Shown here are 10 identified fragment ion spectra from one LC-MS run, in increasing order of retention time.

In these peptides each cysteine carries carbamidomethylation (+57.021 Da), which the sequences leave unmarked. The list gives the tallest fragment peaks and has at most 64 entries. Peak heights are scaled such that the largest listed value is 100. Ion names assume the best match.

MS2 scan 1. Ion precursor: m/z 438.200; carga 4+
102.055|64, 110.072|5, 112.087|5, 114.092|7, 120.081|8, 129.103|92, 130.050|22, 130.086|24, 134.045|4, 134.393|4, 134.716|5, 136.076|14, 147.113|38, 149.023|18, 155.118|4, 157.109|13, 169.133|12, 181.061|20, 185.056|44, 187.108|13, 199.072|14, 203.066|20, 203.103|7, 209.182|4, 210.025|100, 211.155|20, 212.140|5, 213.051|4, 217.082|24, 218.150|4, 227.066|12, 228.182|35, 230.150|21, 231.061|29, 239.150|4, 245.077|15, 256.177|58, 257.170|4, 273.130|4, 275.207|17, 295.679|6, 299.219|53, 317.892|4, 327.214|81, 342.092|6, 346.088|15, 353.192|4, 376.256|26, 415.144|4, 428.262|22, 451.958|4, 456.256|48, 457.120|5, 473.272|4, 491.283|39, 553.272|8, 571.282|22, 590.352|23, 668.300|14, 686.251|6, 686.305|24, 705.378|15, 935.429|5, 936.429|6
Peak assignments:
  129.103 y1-18
  327.214 b3
  102.055 imm(E)
  256.177 b2
  299.219 a3
  456.256 b4
  491.283 y4
  147.113 y1
  228.182 a2
  231.061 int DD
  376.256 y3
  217.082 int DT
  686.305 b6
  130.086 y1-17
  590.352 y5
  571.282 b5
  428.262 a4
  230.150 int TK
  203.066 int DD-28
  275.207 y2
  705.378 y6
  346.088 int DDD
  245.077 int ED
  199.072 int DT-18
  668.300 b6-18
  227.066 int ED-18
  553.272 b5-18
  120.081 b2-17^2+
  295.679 y5^2+
  936.429 y8 M+1
  935.429 y8
  112.087 imm(R-17)
  212.140 int TK-18
  353.192 y6^2+
  239.150 b2-17
  473.272 y4-18
Shortlist:
1) RVAEDDEDDDVDTKK 99%
Formula: C69H112N20O33
Bonds covered: 12 of 14

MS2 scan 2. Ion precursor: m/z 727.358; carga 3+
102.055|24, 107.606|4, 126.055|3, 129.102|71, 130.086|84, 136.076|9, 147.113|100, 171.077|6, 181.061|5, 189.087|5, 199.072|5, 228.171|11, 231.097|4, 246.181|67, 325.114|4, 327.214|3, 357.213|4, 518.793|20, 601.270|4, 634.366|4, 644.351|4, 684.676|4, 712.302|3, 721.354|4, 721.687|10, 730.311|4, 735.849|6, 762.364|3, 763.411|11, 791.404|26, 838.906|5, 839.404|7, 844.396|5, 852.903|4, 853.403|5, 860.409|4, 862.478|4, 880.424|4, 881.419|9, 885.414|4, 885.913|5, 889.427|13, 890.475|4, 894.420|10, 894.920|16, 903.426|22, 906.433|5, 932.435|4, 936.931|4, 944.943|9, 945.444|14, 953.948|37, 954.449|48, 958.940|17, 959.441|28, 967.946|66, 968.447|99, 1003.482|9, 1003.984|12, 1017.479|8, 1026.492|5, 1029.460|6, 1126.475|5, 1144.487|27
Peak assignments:
  147.113 y1
  968.447 b18^2+ M+1
  130.086 y1-17
  129.102 y1-18
  246.181 y2
  967.946 b18^2+
  959.441 b18-17^2+
  1144.487 b11
  102.055 a1
  903.426 b17^2+
  518.793 y9^2+
  958.940 b18-18^2+
  894.920 b17-17^2+
  228.171 y2-18
  721.687 precursor-17^3+
  894.420 b17-18^2+
  136.076 imm(Y)
  1017.479 b19^2+
  1029.460 b10
  735.849 b14^2+
  844.396 b16-17^2+
  1126.475 b11-18
  189.087 a2
  853.403 b16^2+ M+1
  199.072 b2-18
  852.903 b16^2+
  231.097 int TE
  721.354 precursor-18^3+
  730.311 b7
  601.270 b6
  357.213 y3-18
  327.214 int GLR
  762.364 b15-18^2+
  712.302 b7-18
Shortlist:
1) ESGNGRELGEDGLRAYTEVK 90%
Formula: C90H146N28O35
Bonds covered: 9 of 19
Species: Mus musculus

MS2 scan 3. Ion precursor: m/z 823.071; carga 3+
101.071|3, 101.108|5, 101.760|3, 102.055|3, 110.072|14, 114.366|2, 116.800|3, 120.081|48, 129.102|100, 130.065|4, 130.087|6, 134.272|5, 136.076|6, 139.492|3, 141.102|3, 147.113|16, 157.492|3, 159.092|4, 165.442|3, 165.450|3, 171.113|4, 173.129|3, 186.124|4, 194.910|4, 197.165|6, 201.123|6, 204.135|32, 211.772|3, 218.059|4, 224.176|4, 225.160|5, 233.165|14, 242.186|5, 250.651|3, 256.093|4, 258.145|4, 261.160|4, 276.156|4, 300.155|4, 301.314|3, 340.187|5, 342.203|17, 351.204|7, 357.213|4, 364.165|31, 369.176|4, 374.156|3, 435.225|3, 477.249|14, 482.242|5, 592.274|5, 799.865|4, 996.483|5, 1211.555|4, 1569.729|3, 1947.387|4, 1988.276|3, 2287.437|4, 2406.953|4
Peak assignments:
  129.102 y1-18
  204.135 y2
  364.165 y3
  147.113 y1
  477.249 y4
  130.087 y1-17
  136.076 imm(Y)
  242.186 b2
  101.108 a1
  340.187 b3-17
  225.160 b2-17
  592.274 y5
  224.176 b2-18
  357.213 b3
  1211.555 y10
  300.155 int LDA
  186.124 y2-18
  258.145 b5^2+
  102.055 imm(E)
Shortlist:
1) KLDASILEDRDKPYACDICGK 90%
Formula: C104H171N29O36S2
Bonds covered: 9 of 20
Species: Mus musculus

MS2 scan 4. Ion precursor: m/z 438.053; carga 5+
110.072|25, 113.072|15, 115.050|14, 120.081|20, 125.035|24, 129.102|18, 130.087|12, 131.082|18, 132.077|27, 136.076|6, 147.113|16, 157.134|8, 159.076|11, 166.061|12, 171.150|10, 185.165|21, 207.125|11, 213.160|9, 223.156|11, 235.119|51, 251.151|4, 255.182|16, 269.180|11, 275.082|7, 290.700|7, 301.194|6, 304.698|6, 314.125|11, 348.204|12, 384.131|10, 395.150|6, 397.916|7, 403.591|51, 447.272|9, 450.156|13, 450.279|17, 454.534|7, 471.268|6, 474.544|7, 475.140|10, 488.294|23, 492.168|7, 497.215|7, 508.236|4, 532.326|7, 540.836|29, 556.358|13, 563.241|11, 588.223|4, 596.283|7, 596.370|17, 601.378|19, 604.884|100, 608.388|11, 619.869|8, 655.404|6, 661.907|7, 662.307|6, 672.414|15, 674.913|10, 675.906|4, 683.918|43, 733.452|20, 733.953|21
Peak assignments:
  604.884 y11^2+
  235.119 int PH
  403.591 y11^3+
  683.918 y13^2+
  110.072 imm(H)
  488.294 y4
  733.953 y14^2+ M+1
  185.165 int IV-28
  733.452 y14^2+
  601.378 y5
  131.082 y2^2+
  129.102 y1-18
  596.370 y11-17^2+
  147.113 y1
  672.414 y6
  556.358 y10^2+
  348.204 int PHI
  130.087 y1-17
  608.388 int PGRILA
  223.156 int HI-28
  159.076 int GT
  207.125 int PH-28
  674.913 y13-18^2+
  213.160 int IV
  447.272 int PHIV
  492.168 b4-17
  275.082 b2
  301.194 y5^2+
  655.404 y12^2+
  471.268 y4-17
  395.150 int CPH
  508.236 int CPHI
  251.151 int HI
Shortlist:
1) NCPHIVVGTPGRILALARNK 99%
Formula: C95H164N32O25S
Bonds covered: 11 of 19
Species: Mus musculus

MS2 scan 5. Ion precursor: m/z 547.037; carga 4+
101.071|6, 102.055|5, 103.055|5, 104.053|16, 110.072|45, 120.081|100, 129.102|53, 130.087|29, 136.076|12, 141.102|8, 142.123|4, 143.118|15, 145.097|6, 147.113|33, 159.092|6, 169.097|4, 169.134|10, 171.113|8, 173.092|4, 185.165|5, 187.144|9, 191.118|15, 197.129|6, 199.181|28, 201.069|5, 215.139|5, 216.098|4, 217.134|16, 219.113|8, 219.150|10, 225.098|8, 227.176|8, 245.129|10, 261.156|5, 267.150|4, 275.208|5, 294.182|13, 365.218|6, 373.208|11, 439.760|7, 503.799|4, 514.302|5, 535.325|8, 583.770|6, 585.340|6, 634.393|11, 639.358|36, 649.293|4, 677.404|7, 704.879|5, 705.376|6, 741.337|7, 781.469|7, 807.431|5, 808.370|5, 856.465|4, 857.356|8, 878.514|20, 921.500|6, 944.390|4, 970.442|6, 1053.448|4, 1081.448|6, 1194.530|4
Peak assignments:
  120.081 imm(F)
  129.102 y1-18
  110.072 imm(H)
  147.113 y1
  130.087 y1-17
  199.181 a2
  878.514 y8
  217.134 int PF-28
  104.053 imm(M)
  143.118 int GL-28
  191.118 int AF-28
  294.182 y2
  634.393 y6
  245.129 int PF
  171.113 int GL
  535.325 y5
  227.176 b2
  219.113 int AF
  225.098 int SH
  439.760 y8^2+
  781.469 y7
  101.071 imm(Q)
  585.340 int PFVGLA
  365.218 y3
  514.302 int PFVGL
Shortlist:
1) ILMNPQRDDSHPFVGLAFK 90%
Formula: C99H153N27O27S
Bonds covered: 8 of 18
Species: Mus musculus

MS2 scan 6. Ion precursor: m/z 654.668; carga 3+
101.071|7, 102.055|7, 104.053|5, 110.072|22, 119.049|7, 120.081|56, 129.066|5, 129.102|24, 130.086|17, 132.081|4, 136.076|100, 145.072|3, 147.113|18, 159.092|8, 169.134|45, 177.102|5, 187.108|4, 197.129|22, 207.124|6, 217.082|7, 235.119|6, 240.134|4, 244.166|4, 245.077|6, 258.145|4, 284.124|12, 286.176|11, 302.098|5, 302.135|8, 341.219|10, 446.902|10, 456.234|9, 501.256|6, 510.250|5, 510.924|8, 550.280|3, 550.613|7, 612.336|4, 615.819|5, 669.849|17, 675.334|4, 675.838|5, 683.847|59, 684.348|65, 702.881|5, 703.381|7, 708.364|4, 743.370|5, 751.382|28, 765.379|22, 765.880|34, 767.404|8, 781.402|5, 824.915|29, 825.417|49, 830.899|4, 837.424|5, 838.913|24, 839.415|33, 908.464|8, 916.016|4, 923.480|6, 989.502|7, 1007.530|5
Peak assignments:
  136.076 imm(Y)
  684.348 b11^2+ M+1
  683.847 b11^2+
  120.081 imm(F)
  765.880 b12^2+ M+1
  839.415 b13^2+ M+1
  838.913 b13^2+
  765.379 b12^2+
  110.072 imm(H)
  286.176 y3
  217.082 a2
  102.055 imm(E)
  245.077 b2
  675.838 b11-17^2+ M+1
  510.250 b8^2+
  302.098 b3
  675.334 b11-17^2+
Shortlist:
1) DEGIYRERLPHYFPVA 90%
Formula: C91H132N24O25
Bonds covered: 6 of 15
Species: Mus musculus

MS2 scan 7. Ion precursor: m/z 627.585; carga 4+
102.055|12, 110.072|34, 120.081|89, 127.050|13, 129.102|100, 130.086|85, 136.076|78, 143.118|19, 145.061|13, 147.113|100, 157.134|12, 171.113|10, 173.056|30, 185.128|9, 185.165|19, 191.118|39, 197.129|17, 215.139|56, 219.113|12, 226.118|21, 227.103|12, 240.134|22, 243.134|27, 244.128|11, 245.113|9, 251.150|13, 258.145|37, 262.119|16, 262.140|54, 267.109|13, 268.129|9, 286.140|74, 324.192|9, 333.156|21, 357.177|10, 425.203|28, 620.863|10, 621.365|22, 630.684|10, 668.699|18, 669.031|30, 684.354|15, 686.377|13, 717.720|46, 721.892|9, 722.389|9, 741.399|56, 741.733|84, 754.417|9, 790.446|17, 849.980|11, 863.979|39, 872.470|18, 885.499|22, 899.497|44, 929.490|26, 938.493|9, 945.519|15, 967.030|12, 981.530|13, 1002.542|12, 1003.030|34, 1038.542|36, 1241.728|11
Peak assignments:
  129.102 y1-18
  147.113 y1
  120.081 imm(F)
  130.086 y1-17
  741.733 y18^3+ M+1
  136.076 imm(Y)
  286.140 b3
  741.399 y18^3+
  215.139 int EL-28
  262.140 y2
  717.720 y17^3+
  191.118 int AF-28
  258.145 a3
  110.072 imm(H)
  173.056 b2
  669.031 y16^3+ M+1
  425.203 y3
  243.134 int EL
  333.156 int AFN
  143.118 int GL-28
  668.699 y16^3+
  262.119 int FN
  945.519 y15^2+
  251.150 int IH
  145.061 a2
  157.134 int LA-28
  219.113 int AF
  1002.542 y16^2+
  102.055 imm(E)
  227.103 int PE
  244.128 y2-18
  630.684 y15^3+
  357.177 b4
  171.113 int GL
  245.113 y2-17
  268.129 b3-18
  185.128 int LA
Shortlist:
1) DGLAFNALIHRHRPELIEYDK 90%
Formula: C113H175N33O32
Bonds covered: 8 of 20
Species: Mus musculus

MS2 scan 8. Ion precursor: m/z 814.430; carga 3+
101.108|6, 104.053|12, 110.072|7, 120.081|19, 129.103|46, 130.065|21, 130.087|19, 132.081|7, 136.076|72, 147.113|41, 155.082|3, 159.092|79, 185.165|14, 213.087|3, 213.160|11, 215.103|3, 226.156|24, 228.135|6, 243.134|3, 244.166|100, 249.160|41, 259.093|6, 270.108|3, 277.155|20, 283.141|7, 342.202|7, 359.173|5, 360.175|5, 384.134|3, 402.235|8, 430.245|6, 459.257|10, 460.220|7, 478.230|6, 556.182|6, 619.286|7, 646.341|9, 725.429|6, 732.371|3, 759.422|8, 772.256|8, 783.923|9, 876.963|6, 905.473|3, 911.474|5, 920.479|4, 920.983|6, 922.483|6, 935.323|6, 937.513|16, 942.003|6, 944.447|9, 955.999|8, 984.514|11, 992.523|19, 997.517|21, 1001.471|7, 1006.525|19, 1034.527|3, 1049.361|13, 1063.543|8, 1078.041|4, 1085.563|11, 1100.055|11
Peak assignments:
  244.166 y2
  159.092 imm(W)
  129.103 y1-18
  147.113 y1
  226.156 y2-18
  997.517 b17-18^2+
  1006.525 b17^2+
  130.087 y1-17
  937.513 b8
  185.165 a2
  104.053 imm(M)
  213.160 b2
  984.514 y16-18^2+
  783.923 b13^2+
  955.999 b16^2+
  876.963 b14^2+
  430.245 y3
  920.983 b15^2+ M+1
  725.429 b6
  101.108 imm(K)
  911.474 b15-18^2+
  359.173 int ATW
  920.479 b15^2+
  215.103 int VD
  213.087 int PD
Shortlist:
1) IVDQIRPDRQTLMWSATWPK 99%
Formula: C110H173N31O30S
Bonds covered: 10 of 19

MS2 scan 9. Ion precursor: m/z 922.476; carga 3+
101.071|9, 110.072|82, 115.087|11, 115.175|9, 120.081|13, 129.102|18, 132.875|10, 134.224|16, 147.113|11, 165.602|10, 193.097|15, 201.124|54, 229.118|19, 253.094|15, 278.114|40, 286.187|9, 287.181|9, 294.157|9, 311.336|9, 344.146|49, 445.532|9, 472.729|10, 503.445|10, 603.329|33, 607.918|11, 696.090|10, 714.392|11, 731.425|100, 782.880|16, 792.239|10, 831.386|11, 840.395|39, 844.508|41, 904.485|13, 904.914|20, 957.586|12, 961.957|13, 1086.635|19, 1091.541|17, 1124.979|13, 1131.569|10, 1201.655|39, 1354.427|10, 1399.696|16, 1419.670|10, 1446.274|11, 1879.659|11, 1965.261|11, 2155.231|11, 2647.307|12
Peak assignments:
  731.425 y6
  110.072 imm(H)
  201.124 a2
  344.146 b3
  844.508 y7
  1201.655 y10
  840.395 b15^2+
  904.914 b16^2+
  1086.635 y9
  229.118 b2
  129.102 y1-18
  782.880 b14^2+
  253.094 int HD
  120.081 imm(F)
  957.586 y8
  147.113 y1
  714.392 y6-17
  831.386 b15-18^2+
  294.157 int VGH
  286.187 y2-17
Shortlist:
1) DLDIFDRVGHSTAHDEIIPMSIRK 90%
Formula: C120H193N35O38S
Bonds covered: 8 of 23
Species: Mus musculus

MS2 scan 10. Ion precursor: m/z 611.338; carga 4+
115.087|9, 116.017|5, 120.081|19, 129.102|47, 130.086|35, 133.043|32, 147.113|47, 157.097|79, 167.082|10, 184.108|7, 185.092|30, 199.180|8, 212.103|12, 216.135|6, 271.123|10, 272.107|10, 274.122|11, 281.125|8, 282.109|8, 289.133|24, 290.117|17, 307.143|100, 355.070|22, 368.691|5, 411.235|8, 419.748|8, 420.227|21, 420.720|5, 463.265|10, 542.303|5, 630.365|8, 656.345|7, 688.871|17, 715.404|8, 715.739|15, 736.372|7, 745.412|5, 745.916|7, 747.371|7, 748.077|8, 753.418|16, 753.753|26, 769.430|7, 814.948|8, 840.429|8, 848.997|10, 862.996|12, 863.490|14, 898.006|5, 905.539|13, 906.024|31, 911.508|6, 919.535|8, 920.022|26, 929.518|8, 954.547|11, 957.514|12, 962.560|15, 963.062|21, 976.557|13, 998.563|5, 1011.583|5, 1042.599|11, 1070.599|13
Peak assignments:
  307.143 y2
  157.097 a2
  147.113 y1
  129.102 y1-18
  130.086 y1-17
  133.043 imm(C(cam))
  185.092 b2
  753.753 y20^3+ M+1
  289.133 y2-18
  420.227 y3
  120.081 imm(F)
  290.117 y2-17
  688.871 y12^2+
  753.418 y20^3+
  715.739 y19^3+ M+1
  212.103 int PN
  274.122 int IC
  167.082 b2-18
  281.125 b3-18
  715.404 y19^3+
  630.365 y5
  282.109 b3-17
  840.429 b8
  184.108 int PN-28
  745.916 y13^2+ M+1
  420.720 b8^2+
  745.412 y13^2+
Shortlist:
1) SPNGTIRNILGGTVFREPIICK 90%
Formula: C107H180N32O31S
Bonds covered: 9 of 21
Species: Mus musculus

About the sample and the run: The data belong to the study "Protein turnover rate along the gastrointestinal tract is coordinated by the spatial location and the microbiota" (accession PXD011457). Sample: Mus musculus. The sample: fraction: SAX fraction pH 3. Proteins were proteolysed with trypsin. Fragmentation | HCD.